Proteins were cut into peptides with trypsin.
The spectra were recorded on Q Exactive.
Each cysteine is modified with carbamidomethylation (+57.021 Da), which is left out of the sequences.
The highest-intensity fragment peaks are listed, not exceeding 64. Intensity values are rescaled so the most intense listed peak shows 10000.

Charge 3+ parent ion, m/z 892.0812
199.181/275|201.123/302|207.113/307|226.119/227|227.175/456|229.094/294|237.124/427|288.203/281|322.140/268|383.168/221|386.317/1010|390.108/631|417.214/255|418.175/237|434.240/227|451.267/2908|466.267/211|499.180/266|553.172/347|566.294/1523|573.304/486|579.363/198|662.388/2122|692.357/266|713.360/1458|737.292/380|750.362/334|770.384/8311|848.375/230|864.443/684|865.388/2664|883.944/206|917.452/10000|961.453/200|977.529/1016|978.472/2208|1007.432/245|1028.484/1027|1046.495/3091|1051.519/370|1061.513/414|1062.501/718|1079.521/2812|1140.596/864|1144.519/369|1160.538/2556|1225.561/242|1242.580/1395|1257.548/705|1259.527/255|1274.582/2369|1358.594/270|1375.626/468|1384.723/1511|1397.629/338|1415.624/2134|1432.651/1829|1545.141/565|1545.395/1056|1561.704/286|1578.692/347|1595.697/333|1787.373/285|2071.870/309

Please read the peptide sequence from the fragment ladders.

The 3+ precursor at m/z 892.0812 corresponds to a neutral mass of 2673.222 Da.

y ions: C-terminus first, starting mass water plus a proton (19.018):
y2 288.203: +269.185 = a gap that may be L/I + R (this step gives no order)
y3 451.267: +163.064 = Y
y4 566.294: +115.027 = D
y5 713.360: +147.066 = F
y6 770.384: +57.024 = G
y7 917.452: +147.068 = F
y8 1046.495: +129.043 = E
y9 1160.538: +114.043 = N
y10 1274.582: +114.044 = N
y11 1375.626: +101.044 = T
y12 1432.651: +57.025 = G
Subtract the last y ion from the whole peptide (MH+): 1241.58 = unidentified residues

With a proton (1.007) as the starting point, the b ladder from the N-terminus reads:
b? 750.362: +749.355 = unidentified residues
b? 865.388: +115.026 = D
b? 978.472: +113.084 = L/I
b? 1079.521: +101.049 = T
b? 1242.580: +163.059 = Y

That gives [749.355 Da]DLTYGTNNEFGFDY[269.185 Da]; these steps do not settle the rest. I and L are not distinguished.

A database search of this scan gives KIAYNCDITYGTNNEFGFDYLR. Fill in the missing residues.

KIAYNC[+57.0215] accounts for the 749.355 gap (calc. 749.353).
LR accounts for the 269.185 gap (calc. 269.185).
The whole peptide comes to 2673.217 Da, against 2673.222 measured.

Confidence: 99%
Fragment matches: 288.203 y2 | 451.267 y3 | 566.294 y4 | 713.360 y5 | 770.384 y6 | 917.452 y7 | 1046.495 y8 | 1160.538 y9 | 1274.582 y10 | 1375.626 y11 | 1432.651 y12 | 750.362 b6 | 865.388 b7 | 978.472 b8 | 1079.521 b9 | 1242.580 b10 | 434.240 y3-NH3 | 1028.484 y8-H2O | 1257.548 y10-NH3 | 1358.594 y11-NH3 | 1415.624 y12-NH3 | 1578.692 y13-NH3 | 573.304 b5-NH3 | 961.453 b8-NH3 | 1061.513 b9-H2O | 1062.501 b9-NH3 | 1225.561 b10-NH3 | 1051.519 a9 | 229.094 NN internal | 322.140 TYG internal | 390.108 NCD internal | 553.172 YNCD internal
Probable second peptide in the scan: QASNPFYLSDPVGYVK [z=2] - 466.267 y4 | 662.388 y6 | 864.443 y8 | 977.529 y9 | 1140.596 y10 | 1384.723 y12